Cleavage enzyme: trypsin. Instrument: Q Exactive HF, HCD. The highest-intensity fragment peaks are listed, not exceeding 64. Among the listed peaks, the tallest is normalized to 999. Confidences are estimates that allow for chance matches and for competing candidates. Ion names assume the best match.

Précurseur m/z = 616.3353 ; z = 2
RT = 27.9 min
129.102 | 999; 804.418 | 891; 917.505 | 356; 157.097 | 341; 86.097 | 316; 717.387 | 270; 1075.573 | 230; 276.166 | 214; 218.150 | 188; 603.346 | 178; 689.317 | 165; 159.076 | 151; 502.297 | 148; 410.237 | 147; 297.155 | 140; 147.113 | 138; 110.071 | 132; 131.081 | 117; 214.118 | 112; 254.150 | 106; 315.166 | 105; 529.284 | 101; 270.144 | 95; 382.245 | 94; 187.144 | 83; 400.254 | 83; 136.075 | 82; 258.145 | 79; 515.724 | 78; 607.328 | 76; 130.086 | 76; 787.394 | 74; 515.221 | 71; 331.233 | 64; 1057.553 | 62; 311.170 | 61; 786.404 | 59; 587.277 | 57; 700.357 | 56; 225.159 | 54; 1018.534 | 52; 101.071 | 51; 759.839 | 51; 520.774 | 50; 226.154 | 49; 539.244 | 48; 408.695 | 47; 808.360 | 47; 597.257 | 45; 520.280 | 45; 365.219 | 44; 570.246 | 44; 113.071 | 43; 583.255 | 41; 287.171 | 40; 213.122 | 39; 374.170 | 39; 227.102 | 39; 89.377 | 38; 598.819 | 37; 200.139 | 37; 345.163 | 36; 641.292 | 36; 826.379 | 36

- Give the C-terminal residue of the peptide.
  That is lysine (K).

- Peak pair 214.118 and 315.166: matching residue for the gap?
  The gap comes to 101.048. The residue that fits is threonine (T), residue mass 101.048.

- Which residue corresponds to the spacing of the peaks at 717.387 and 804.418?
  gap=87.031; residue=serine (S); residue mass=87.032

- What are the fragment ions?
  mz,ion
86.097,immonium L/I
129.102,a2
130.086,y1-NH3
131.081,internal GT-CO
147.113,y1
157.097,b2
159.076,internal GT
200.139,y2-H2O
214.118,b3
218.150,y2
258.145,internal VGT
287.171,a4
297.155,b4-H2O
315.166,b4
331.233,y3
410.237,b5-H2O
502.297,y5
529.284,y11-H2O++
603.346,y6
607.328,precursor-H2O++
700.357,y7-NH3
717.387,y7
786.404,y8-H2O
787.394,b9
804.418,y8
917.505,y9
1057.553,y11-H2O
1075.573,y11

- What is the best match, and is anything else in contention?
  GVGTLSNTGNIAK
Estimated confidence: near certain, 99%